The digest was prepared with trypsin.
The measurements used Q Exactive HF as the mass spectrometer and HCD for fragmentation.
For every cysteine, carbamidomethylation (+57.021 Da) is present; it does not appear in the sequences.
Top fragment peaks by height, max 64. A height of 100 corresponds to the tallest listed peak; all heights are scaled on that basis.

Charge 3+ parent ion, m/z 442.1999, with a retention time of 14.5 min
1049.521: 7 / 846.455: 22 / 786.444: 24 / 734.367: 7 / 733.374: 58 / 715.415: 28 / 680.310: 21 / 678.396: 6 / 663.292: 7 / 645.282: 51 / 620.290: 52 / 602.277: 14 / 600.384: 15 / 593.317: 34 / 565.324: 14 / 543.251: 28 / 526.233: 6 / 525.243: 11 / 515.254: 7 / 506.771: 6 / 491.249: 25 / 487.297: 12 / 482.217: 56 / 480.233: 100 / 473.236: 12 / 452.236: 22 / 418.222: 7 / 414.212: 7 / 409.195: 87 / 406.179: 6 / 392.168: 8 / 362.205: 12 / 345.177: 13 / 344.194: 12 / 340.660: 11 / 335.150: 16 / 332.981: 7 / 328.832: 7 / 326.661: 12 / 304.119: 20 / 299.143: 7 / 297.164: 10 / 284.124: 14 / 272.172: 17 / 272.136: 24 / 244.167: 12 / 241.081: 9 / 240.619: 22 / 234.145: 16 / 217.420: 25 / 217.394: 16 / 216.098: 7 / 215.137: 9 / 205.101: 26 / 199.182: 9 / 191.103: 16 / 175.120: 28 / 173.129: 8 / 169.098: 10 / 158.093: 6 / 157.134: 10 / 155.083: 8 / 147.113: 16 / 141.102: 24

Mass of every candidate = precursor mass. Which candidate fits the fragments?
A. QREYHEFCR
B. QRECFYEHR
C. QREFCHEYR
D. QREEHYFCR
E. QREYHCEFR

QREEHYFCR, option D. Count of matched b and y ions: 4 for A, 2 for B, 2 for C, 8 for D and 2 for E.

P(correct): 0.99
Fragment matches:
m/z 158.093: y1-NH3
m/z 175.120: y1
m/z 335.150: y2
m/z 340.660: b5++
m/z 414.212: b3
m/z 482.217: y3
m/z 525.243: b4-H2O
m/z 526.233: b4-NH3
m/z 543.251: b4
m/z 645.282: y4
m/z 663.292: b5-NH3
m/z 680.310: b5
Likely interfering peptide: RDHALLEEQSK (3+), giving y1 147.113, y2 234.145, b2 272.136, y3 362.205, b3 409.195, b4 480.233, y4 491.249, b5 593.317, y5 620.290, y6 733.374, y7 846.455